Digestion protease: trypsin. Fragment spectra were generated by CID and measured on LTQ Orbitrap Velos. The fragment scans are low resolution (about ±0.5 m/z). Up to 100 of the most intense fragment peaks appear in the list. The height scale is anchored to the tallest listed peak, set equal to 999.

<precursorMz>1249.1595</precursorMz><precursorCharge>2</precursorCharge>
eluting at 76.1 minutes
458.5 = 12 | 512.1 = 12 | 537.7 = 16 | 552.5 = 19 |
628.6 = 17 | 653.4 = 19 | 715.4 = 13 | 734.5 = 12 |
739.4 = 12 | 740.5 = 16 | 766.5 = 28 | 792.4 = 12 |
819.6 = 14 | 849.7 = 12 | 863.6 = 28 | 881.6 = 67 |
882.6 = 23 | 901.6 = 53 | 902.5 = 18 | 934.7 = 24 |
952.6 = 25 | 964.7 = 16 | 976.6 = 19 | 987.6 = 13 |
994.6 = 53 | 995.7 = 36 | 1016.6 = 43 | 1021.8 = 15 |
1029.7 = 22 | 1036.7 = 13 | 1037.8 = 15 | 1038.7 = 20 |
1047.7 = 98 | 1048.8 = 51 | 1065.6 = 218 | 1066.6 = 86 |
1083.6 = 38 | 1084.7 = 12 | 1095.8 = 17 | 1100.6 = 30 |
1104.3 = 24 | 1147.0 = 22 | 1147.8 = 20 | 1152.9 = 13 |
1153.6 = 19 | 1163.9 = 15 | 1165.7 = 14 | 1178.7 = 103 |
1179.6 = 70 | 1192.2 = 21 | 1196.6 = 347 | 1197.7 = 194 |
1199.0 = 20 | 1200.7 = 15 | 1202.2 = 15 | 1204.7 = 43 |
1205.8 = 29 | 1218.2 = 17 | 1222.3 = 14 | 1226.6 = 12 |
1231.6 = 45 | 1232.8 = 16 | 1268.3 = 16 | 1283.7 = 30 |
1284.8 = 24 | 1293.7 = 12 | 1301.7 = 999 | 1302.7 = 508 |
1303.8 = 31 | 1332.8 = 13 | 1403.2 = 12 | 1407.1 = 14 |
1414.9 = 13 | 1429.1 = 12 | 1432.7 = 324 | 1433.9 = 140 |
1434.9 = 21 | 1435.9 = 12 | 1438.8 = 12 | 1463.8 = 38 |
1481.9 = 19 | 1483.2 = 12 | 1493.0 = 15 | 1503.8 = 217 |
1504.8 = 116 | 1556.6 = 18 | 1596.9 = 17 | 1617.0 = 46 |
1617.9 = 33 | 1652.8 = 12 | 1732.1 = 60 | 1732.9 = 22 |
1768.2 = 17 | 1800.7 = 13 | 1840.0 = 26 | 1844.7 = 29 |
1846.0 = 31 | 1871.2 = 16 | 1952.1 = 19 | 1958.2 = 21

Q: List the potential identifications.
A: TPDLIILDIAMPGMDGSEVAGILR [0.99]

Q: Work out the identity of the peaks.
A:
  766.5 b7
  863.6 b8-H2O
  881.6 b8
  882.6 b8 13C
  901.6 y9
  902.5 y9 13C
  994.6 b9
  995.7 b9 13C
  1016.6 y10
  1047.7 b10-H2O
  1048.8 b10-H2O 13C
  1065.6 b10
  1066.6 b10 13C
  1083.6 y21-H2O²⁺
  1178.7 b11-H2O
  1179.6 b11-H2O 13C
  1196.6 b11
  1197.7 b11 13C
  1204.7 y12
  1205.8 y12 13C
  1283.7 y13-H2O
  1284.8 y13-H2O 13C
  1301.7 y13
  1302.7 y13 13C
  1432.7 y14
  1433.9 y14 13C
  1463.8 b14-H2O
  1503.8 y15
  1504.8 y15 13C
  1617.0 y16
  1617.9 y16 13C

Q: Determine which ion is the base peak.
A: The ion observed at m/z 1301.7 is y13. It represents the last 13 residues (PGMDGSEVAGILR), charge 1+.

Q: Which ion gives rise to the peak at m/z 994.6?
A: The peak at m/z 994.6 is b9: the first 9 residues (TPDLIILDI), charge 1+.

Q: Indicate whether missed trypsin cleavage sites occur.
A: No site was missed.